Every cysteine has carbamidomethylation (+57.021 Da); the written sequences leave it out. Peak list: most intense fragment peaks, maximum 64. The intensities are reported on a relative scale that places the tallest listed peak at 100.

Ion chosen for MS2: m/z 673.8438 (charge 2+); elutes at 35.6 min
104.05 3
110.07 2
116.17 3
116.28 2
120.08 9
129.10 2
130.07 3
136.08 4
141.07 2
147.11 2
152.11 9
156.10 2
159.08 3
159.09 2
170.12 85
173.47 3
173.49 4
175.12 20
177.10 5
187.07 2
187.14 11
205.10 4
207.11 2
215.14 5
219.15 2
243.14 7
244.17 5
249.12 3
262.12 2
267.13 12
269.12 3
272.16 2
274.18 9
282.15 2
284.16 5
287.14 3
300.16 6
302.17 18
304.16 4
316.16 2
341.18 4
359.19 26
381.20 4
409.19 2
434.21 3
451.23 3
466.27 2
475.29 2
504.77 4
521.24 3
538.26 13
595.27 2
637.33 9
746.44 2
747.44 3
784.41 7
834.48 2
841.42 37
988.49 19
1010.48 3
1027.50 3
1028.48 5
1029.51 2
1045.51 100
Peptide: SK[hydroxyisobutyryl]GFGFVSFER - 90%
Modifications: hydroxyisobutyrylation on K2
Molecular formula: C63H91N15O18
Theoretical neutral mass: 1345.6667 Da
Matched intensity: 60%
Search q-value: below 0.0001
Stretches of unproven order: S1-K2
Assigned peaks: y1 175.12, y2 304.16, y3 451.23, y4 538.26, y5 637.33, y6 784.41, y7 841.42, y8 988.49, y9 1045.51, b2 302.17, b3 359.19, b5^2 282.15, y2-17 287.14, y3-17 434.21, y4-17 521.24, y9-18 1027.50, y9-17 1028.48, b2-18 284.16, b3-18 341.18, a2 274.18, int(GF-28) 177.10, int(GF) 205.10, int(K[hydroxyisobutyryl]G-28) 244.17, int(GFG) 262.12, int(K[hydroxyisobutyryl]G) 272.16, int(GFGF) 409.19, imm(F) 120.08

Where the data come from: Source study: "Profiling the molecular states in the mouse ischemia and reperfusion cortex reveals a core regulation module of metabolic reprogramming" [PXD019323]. Taxon: Mus musculus. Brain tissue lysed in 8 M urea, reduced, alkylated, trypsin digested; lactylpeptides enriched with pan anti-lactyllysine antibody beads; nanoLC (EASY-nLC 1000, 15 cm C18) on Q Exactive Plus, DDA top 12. The peptides come from proteins digested with trypsin. Instrument and fragmentation method: Q Exactive Plus, HCD.